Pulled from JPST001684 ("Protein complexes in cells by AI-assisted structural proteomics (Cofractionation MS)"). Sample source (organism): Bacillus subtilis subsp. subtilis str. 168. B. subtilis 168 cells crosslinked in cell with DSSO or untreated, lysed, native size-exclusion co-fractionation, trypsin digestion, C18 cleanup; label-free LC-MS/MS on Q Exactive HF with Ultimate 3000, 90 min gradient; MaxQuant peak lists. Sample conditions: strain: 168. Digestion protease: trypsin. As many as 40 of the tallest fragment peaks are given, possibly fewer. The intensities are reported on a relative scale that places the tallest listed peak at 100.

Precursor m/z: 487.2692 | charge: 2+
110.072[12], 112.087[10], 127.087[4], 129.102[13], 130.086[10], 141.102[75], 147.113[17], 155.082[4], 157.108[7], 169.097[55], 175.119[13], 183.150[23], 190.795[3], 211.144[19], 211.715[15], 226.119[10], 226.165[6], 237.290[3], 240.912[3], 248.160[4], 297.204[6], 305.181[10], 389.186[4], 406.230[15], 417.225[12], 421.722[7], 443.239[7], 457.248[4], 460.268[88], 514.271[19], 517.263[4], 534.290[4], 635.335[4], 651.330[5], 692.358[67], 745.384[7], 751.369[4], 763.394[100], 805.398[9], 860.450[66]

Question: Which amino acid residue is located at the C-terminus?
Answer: Lysine, written K.

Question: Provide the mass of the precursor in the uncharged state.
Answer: Neutral mass: 972.524 Da; formula: (m/z − 1.00728) × 2.

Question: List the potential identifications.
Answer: IPAGTQTGTK (prob. 0.99)

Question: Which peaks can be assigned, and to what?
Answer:
y8 763.39
PA-28 internal 141.10
y7 692.36
y9 860.45
PA internal 169.10
a2 183.15
b2 211.14
y1 147.11
y4 406.23
y1-18 129.10
y1-17 130.09
PAG internal 226.12
y3 305.18
y9-18^2 421.72
y8-18 745.38
y5 534.29
y6 635.34
y5-17 517.26
y2 248.16

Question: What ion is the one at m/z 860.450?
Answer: You are looking at y9 at m/z 860.450, which corresponds to the last 9 residues (PAGTQTGTK), charge 1+.